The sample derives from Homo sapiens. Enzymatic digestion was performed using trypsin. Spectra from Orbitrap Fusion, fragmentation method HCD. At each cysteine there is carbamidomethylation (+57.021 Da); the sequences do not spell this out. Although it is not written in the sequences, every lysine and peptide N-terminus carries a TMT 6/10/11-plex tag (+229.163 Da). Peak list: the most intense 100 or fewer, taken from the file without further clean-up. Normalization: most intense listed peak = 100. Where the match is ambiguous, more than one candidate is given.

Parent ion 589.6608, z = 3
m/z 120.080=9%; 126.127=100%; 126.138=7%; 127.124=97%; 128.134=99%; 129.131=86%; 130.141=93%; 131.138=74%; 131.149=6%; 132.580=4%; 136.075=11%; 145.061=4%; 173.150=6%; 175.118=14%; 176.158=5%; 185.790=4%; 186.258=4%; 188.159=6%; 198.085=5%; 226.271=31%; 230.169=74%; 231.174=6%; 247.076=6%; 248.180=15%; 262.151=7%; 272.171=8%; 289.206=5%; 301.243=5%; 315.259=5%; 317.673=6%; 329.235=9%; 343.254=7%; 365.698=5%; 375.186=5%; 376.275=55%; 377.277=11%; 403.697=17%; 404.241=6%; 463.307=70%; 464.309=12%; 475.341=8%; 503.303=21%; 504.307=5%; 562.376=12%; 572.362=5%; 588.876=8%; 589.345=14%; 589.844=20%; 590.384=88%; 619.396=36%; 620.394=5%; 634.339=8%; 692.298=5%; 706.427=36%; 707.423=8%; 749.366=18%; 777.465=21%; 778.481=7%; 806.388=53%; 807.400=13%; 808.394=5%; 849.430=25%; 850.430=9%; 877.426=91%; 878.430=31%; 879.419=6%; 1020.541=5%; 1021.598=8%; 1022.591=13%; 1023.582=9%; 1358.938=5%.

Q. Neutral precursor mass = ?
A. It is 1765.961 Da, since (m/z − 1.00728) × 3 gives that value.

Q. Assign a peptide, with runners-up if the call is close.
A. SSVMDGAIASGVSK
Estimated probability: 0.99
Alternative assignments: none

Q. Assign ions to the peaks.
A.
ion	m/z
reporter ion	126.127
reporter ion	127.124
reporter ion	128.134
reporter ion	129.131
reporter ion	130.141
reporter ion	131.138
reporter ion	131.149
internal SG	145.061
tag ion	230.169
tag ion+i	231.174
internal MD	247.076
a1	289.206
y1	376.275
y1+i	377.277
y2	463.307
y2+i	464.309
b3	503.303
b3+i	504.307
y3	562.376
y4	619.396
y4+i	620.394
b4	634.339
y5	706.427
b5	749.366
y6	777.465
b6	806.388
a7	849.430
a7+i	850.430
b7	877.426
b7+i	878.430

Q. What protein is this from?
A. WD repeat-containing protein 20 (WDR20, Q8TBZ3), residues 447 to 460.

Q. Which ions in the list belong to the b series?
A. b3, b4, b5, b6 and b7.

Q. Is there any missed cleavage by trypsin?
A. Zero missed sites.

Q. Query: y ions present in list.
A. y1, y2, y3, y4, y5 and y6.